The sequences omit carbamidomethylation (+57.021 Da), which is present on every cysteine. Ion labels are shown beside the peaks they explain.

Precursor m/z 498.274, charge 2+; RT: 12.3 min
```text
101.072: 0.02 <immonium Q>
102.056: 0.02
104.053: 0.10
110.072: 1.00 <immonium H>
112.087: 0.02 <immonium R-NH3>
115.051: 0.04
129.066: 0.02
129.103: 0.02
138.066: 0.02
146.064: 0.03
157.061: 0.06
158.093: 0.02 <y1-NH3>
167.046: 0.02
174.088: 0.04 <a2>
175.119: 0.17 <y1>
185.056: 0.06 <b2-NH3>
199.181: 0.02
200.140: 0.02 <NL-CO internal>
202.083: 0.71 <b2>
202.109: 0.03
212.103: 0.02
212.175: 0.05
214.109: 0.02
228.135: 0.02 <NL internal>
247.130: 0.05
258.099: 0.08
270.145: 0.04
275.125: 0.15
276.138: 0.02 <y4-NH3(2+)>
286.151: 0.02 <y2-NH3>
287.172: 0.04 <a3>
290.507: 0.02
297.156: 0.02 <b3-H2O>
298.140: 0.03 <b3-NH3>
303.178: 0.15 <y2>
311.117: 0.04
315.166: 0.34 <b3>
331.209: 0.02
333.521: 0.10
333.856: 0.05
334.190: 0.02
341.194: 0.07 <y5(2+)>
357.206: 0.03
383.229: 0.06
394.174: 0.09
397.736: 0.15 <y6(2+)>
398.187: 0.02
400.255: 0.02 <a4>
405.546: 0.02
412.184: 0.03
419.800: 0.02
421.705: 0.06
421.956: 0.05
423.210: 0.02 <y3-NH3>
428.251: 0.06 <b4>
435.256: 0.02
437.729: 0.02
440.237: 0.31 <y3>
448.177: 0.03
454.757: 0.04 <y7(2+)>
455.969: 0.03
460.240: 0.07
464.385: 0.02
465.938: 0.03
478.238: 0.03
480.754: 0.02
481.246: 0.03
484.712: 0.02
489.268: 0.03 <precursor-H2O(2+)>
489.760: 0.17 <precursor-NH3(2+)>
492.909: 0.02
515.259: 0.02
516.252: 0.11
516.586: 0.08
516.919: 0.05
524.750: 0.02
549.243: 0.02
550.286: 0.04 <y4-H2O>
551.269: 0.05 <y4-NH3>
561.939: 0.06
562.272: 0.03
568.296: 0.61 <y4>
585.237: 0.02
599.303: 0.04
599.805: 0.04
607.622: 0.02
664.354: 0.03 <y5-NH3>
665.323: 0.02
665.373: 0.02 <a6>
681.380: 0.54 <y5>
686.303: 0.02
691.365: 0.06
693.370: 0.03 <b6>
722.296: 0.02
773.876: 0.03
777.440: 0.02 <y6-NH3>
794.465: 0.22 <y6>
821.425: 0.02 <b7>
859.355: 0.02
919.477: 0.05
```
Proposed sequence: SNLIQHQR 70%; or SNLLQHQR 30%
Mass alone cannot separate the I and L versions.

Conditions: Organism(s): Homo sapiens. Conditions of this sample: strain: U2OS; material: cells; method: Q Exactive HF; fraction: F4. Ions fragmented via HCD.